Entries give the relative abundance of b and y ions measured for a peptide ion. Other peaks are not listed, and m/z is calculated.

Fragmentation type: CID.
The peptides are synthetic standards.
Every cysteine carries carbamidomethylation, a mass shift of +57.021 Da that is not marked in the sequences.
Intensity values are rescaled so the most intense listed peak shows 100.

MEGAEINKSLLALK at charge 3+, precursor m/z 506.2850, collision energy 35
m/z=147.113 intensity=2 id=y_1+
m/z=260.197 intensity=7 id=y_2+
m/z=261.090 intensity=29 id=b_2+
m/z=279.205 intensity=1 id=y_5++
m/z=318.112 intensity=3 id=b_3+
m/z=331.234 intensity=17 id=y_3+
m/z=386.768 intensity=3 id=y_7++
m/z=389.149 intensity=4 id=b_4+
m/z=437.210 intensity=7 id=b_8++
m/z=443.790 intensity=30 id=y_8++
m/z=444.318 intensity=41 id=y_4+
m/z=480.726 intensity=3 id=b_9++
m/z=500.332 intensity=6 id=y_9++
m/z=518.192 intensity=9 id=b_5+
m/z=537.268 intensity=3 id=b_10++
m/z=557.402 intensity=16 id=y_5+
m/z=564.853 intensity=4 id=y_10++
m/z=593.810 intensity=4 id=b_11++
m/z=600.372 intensity=7 id=y_11++
m/z=629.329 intensity=100 id=b_12++
m/z=631.276 intensity=24 id=b_6+
m/z=644.434 intensity=70 id=y_6+
m/z=693.404 intensity=51 id=y_13++
m/z=873.413 intensity=2 id=b_8+
m/z=886.572 intensity=6 id=y_8+
m/z=999.656 intensity=1 id=y_9+

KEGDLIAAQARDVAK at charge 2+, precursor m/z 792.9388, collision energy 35
m/z=315.166 intensity=4 id=b_3+
m/z=317.218 intensity=2 id=y_3+
m/z=399.721 intensity=1 id=b_8++
m/z=430.193 intensity=22 id=b_4+
m/z=432.245 intensity=1 id=y_4+
m/z=543.277 intensity=25 id=b_5+
m/z=578.346 intensity=2 id=y_11++
m/z=656.361 intensity=20 id=b_6+
m/z=719.886 intensity=1 id=b_14++
m/z=727.398 intensity=2 id=b_7+
m/z=929.516 intensity=100 id=y_9+
m/z=1042.600 intensity=67 id=y_10+
m/z=1155.684 intensity=20 id=y_11+

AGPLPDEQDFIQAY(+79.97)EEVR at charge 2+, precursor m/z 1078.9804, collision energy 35
m/z=339.203 intensity=1 id=b_4+
m/z=403.230 intensity=2 id=y_3+
m/z=532.273 intensity=3 id=y_4+
m/z=551.282 intensity=4 id=b_6+
m/z=680.325 intensity=1 id=b_7+
m/z=739.322 intensity=1 id=y_11++
m/z=775.302 intensity=10 id=y_5+
m/z=803.843 intensity=2 id=y_12++
m/z=808.384 intensity=3 id=b_8+
m/z=846.339 intensity=20 id=y_6+
m/z=861.356 intensity=2 id=y_13++
m/z=909.883 intensity=67 id=y_14++
m/z=923.411 intensity=14 id=b_9+
m/z=966.425 intensity=100 id=y_15++
m/z=974.398 intensity=5 id=y_7+
m/z=1014.951 intensity=29 id=y_16++
m/z=1043.462 intensity=7 id=y_17++
m/z=1070.479 intensity=2 id=b_10+
m/z=1087.482 intensity=11 id=y_8+
m/z=1183.563 intensity=12 id=b_11+
m/z=1234.550 intensity=20 id=y_9+
m/z=1311.622 intensity=7 id=b_12+
m/z=1349.577 intensity=13 id=y_10+
m/z=1382.659 intensity=5 id=b_13+
m/z=1477.636 intensity=2 id=y_11+
m/z=1606.678 intensity=6 id=y_12+
m/z=1625.688 intensity=2 id=b_14+
m/z=1721.705 intensity=2 id=y_13+
m/z=1754.731 intensity=4 id=b_15+
m/z=1818.758 intensity=30 id=y_14+
m/z=1883.774 intensity=2 id=b_16+
m/z=1931.842 intensity=1 id=y_15+
m/z=1982.842 intensity=3 id=b_17+

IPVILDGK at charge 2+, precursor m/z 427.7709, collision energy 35
m/z=204.134 intensity=24 id=y_2+
m/z=211.144 intensity=7 id=b_2+
m/z=310.213 intensity=6 id=b_3+
m/z=319.161 intensity=2 id=y_3+
m/z=322.703 intensity=3 id=y_6++
m/z=371.229 intensity=100 id=y_7++
m/z=432.245 intensity=2 id=y_4+
m/z=536.381 intensity=4 id=b_5+
m/z=545.329 intensity=9 id=y_5+
m/z=644.398 intensity=23 id=y_6+
m/z=651.408 intensity=28 id=b_6+
m/z=741.451 intensity=18 id=y_7+

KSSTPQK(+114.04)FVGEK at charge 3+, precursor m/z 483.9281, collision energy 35
m/z=147.113 intensity=7 id=y_1+
m/z=216.134 intensity=4 id=b_2+
m/z=251.137 intensity=1 id=b_5++
m/z=276.155 intensity=14 id=y_2+
m/z=290.160 intensity=7 id=y_5++
m/z=303.166 intensity=2 id=b_3+
m/z=315.166 intensity=5 id=b_6++
m/z=333.177 intensity=85 id=y_3+
m/z=404.214 intensity=36 id=b_4+
m/z=411.229 intensity=32 id=y_6++
m/z=432.245 intensity=57 id=y_4+
m/z=436.235 intensity=24 id=b_7++
m/z=475.259 intensity=8 id=y_7++
m/z=501.267 intensity=12 id=b_5+
m/z=509.769 intensity=13 id=b_8++
m/z=523.785 intensity=61 id=y_8++
m/z=559.304 intensity=33 id=b_9++
m/z=574.309 intensity=13 id=y_9++
m/z=579.314 intensity=100 id=y_5+
m/z=587.814 intensity=32 id=b_10++
m/z=617.825 intensity=8 id=y_10++
m/z=629.325 intensity=30 id=b_6+
m/z=652.336 intensity=39 id=b_11++
m/z=661.341 intensity=74 id=y_11++
m/z=821.452 intensity=24 id=y_6+
m/z=871.463 intensity=5 id=b_7+
m/z=949.510 intensity=1 id=y_7+
m/z=1046.563 intensity=4 id=y_8+

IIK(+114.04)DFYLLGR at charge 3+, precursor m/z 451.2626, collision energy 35
m/z=173.116 intensity=3 id=y_3++
m/z=175.119 intensity=2 id=y_1+
m/z=227.175 intensity=15 id=b_2+
m/z=229.658 intensity=17 id=y_4++
m/z=232.140 intensity=52 id=y_2+
m/z=235.160 intensity=1 id=b_3++
m/z=292.674 intensity=1 id=b_4++
m/z=311.190 intensity=13 id=y_5++
m/z=345.224 intensity=100 id=y_3+
m/z=366.208 intensity=8 id=b_5++
m/z=384.724 intensity=4 id=y_6++
m/z=442.237 intensity=7 id=y_7++
m/z=458.309 intensity=56 id=y_4+
m/z=469.313 intensity=2 id=b_3+
m/z=504.282 intensity=45 id=b_7++
m/z=560.824 intensity=46 id=b_8++
m/z=563.306 intensity=84 id=y_8++
m/z=584.340 intensity=4 id=b_4+
m/z=589.334 intensity=1 id=b_9++
m/z=619.848 intensity=7 id=y_9++
m/z=621.372 intensity=8 id=y_5+
m/z=731.409 intensity=9 id=b_5+
m/z=894.472 intensity=17 id=b_6+
m/z=1007.556 intensity=8 id=b_7+

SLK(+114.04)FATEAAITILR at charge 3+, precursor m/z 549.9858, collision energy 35
m/z=175.119 intensity=4 id=y_1+
m/z=201.123 intensity=8 id=b_2+
m/z=251.671 intensity=3 id=y_4++
m/z=288.203 intensity=18 id=y_2+
m/z=308.213 intensity=11 id=y_5++
m/z=343.732 intensity=5 id=y_6++
m/z=379.250 intensity=3 id=y_7++
m/z=381.711 intensity=5 id=b_6++
m/z=401.287 intensity=49 id=y_3+
m/z=443.261 intensity=14 id=b_3+
m/z=446.232 intensity=16 id=b_7++
m/z=481.751 intensity=30 id=b_8++
m/z=494.295 intensity=10 id=y_9++
m/z=502.335 intensity=100 id=y_4+
m/z=517.269 intensity=64 id=b_9++
m/z=529.814 intensity=15 id=y_10++
m/z=573.811 intensity=30 id=b_10++
m/z=590.330 intensity=5 id=b_4+
m/z=603.348 intensity=10 id=y_11++
m/z=615.419 intensity=69 id=y_5+
m/z=624.335 intensity=50 id=b_11++
m/z=661.367 intensity=14 id=b_5+
m/z=680.877 intensity=10 id=b_12++
m/z=686.456 intensity=32 id=y_6+
m/z=724.417 intensity=60 id=y_12++
m/z=737.419 intensity=9 id=b_13++
m/z=757.493 intensity=10 id=y_7+
m/z=762.414 intensity=8 id=b_6+
m/z=780.959 intensity=1 id=y_13++
m/z=886.536 intensity=4 id=y_8+
m/z=891.457 intensity=5 id=b_7+
m/z=962.494 intensity=6 id=b_8+
m/z=1033.531 intensity=17 id=b_9+

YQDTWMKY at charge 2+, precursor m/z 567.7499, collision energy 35
m/z=182.081 intensity=21 id=y_1+
m/z=292.129 intensity=37 id=b_2+
m/z=310.176 intensity=23 id=y_2+
m/z=407.156 intensity=11 id=b_3+
m/z=441.217 intensity=13 id=y_3+
m/z=477.213 intensity=21 id=b_7++
m/z=486.218 intensity=24 id=y_7++
m/z=508.204 intensity=7 id=b_4+
m/z=627.296 intensity=12 id=y_4+
m/z=694.283 intensity=8 id=b_5+
m/z=728.344 intensity=16 id=y_5+
m/z=825.324 intensity=32 id=b_6+
m/z=843.371 intensity=100 id=y_6+
m/z=953.419 intensity=33 id=b_7+
m/z=971.429 intensity=5 id=y_7+

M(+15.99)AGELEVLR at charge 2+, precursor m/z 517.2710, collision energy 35
m/z=175.119 intensity=12 id=y_1+
m/z=219.080 intensity=31 id=b_2+
m/z=258.661 intensity=2 id=y_4++
m/z=276.101 intensity=7 id=b_3+
m/z=288.203 intensity=19 id=y_2+
m/z=387.271 intensity=34 id=y_3+
m/z=405.144 intensity=30 id=b_4+
m/z=629.398 intensity=67 id=y_5+
m/z=647.271 intensity=10 id=b_6+
m/z=746.339 intensity=11 id=b_7+
m/z=758.441 intensity=23 id=y_6+
m/z=815.462 intensity=100 id=y_7+
m/z=859.423 intensity=11 id=b_8+
m/z=886.499 intensity=11 id=y_8+

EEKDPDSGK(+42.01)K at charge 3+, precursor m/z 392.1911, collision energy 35
m/z=147.113 intensity=2 id=y_1+
m/z=231.140 intensity=32 id=y_4++
m/z=288.653 intensity=1 id=y_5++
m/z=300.137 intensity=7 id=b_5++
m/z=317.218 intensity=4 id=y_2+
m/z=337.179 intensity=14 id=y_6++
m/z=357.651 intensity=2 id=b_6++
m/z=374.240 intensity=100 id=y_3+
m/z=387.187 intensity=1 id=b_3+
m/z=458.740 intensity=13 id=y_8++
m/z=461.272 intensity=63 id=y_4+
m/z=502.214 intensity=1 id=b_4+
m/z=514.730 intensity=2 id=b_9++
m/z=576.299 intensity=2 id=y_5+

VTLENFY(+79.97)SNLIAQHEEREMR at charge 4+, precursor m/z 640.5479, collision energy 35
m/z=201.123 intensity=5 id=b_2+
m/z=296.155 intensity=8 id=y_4++
m/z=306.159 intensity=6 id=y_2+
m/z=360.677 intensity=6 id=y_5++
m/z=395.853 intensity=2 id=y_9+++
m/z=425.198 intensity=3 id=y_6++
m/z=433.547 intensity=8 id=y_10+++
m/z=435.202 intensity=2 id=y_3+
m/z=443.250 intensity=6 id=b_4+
m/z=471.242 intensity=8 id=y_11+++
m/z=493.727 intensity=8 id=y_7++
m/z=509.256 intensity=5 id=y_12+++
m/z=538.267 intensity=9 id=y_13+++
m/z=557.293 intensity=6 id=b_5+
m/z=557.757 intensity=12 id=y_8++
m/z=591.303 intensity=59 id=y_4+
m/z=593.275 intensity=47 id=y_9++
m/z=619.277 intensity=17 id=y_14+++
m/z=649.817 intensity=36 id=y_10++
m/z=668.300 intensity=18 id=y_15+++
m/z=704.361 intensity=6 id=b_6+
m/z=706.359 intensity=100 id=y_11++
m/z=708.997 intensity=3 id=b_17+++
m/z=720.346 intensity=3 id=y_5+
m/z=749.328 intensity=20 id=y_17+++
m/z=752.011 intensity=5 id=b_18+++
m/z=763.381 intensity=6 id=y_12++
m/z=795.691 intensity=2 id=b_19+++
m/z=806.897 intensity=14 id=y_13++
m/z=820.705 intensity=9 id=y_19+++
m/z=849.388 intensity=3 id=y_6+
m/z=920.419 intensity=5 id=b_15++
m/z=928.411 intensity=15 id=y_14++
m/z=947.391 intensity=2 id=b_7+
m/z=1001.946 intensity=9 id=y_15++
m/z=1058.967 intensity=15 id=y_16++
m/z=1114.506 intensity=2 id=y_8+
m/z=1123.488 intensity=3 id=y_17++
m/z=1148.466 intensity=5 id=b_9+
m/z=1261.550 intensity=3 id=b_10+

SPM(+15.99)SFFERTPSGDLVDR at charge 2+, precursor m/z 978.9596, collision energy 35
m/z=290.146 intensity=1 id=y_2+
m/z=389.214 intensity=2 id=y_3+
m/z=502.298 intensity=100 id=y_4+
m/z=558.294 intensity=12 id=y_10++
m/z=617.325 intensity=4 id=y_5+
m/z=622.815 intensity=3 id=y_11++
m/z=642.290 intensity=1 id=b_11++
m/z=674.347 intensity=3 id=y_6+
m/z=696.349 intensity=6 id=y_12++
m/z=713.296 intensity=2 id=b_6+
m/z=728.314 intensity=1 id=b_13++
m/z=761.379 intensity=3 id=y_7+
m/z=769.884 intensity=9 id=y_13++
m/z=784.856 intensity=3 id=b_14++
m/z=813.400 intensity=33 id=y_14++
m/z=834.390 intensity=2 id=b_15++
m/z=842.339 intensity=5 id=b_7+
m/z=858.432 intensity=30 id=y_8+
m/z=886.917 intensity=32 id=y_15++
m/z=891.904 intensity=4 id=b_16++
m/z=935.444 intensity=16 id=y_16++
m/z=959.479 intensity=20 id=y_9+
m/z=998.440 intensity=4 id=b_8+
m/z=1099.488 intensity=13 id=b_9+
m/z=1115.580 intensity=16 id=y_10+
m/z=1196.541 intensity=2 id=b_10+
m/z=1244.623 intensity=1 id=y_11+
m/z=1283.573 intensity=2 id=b_11+
m/z=1340.594 intensity=2 id=b_12+
m/z=1391.691 intensity=65 id=y_12+
m/z=1455.621 intensity=77 id=b_13+
m/z=1568.705 intensity=2 id=b_14+
m/z=1625.792 intensity=1 id=y_14+
m/z=1667.773 intensity=3 id=b_15+
m/z=1782.800 intensity=49 id=b_16+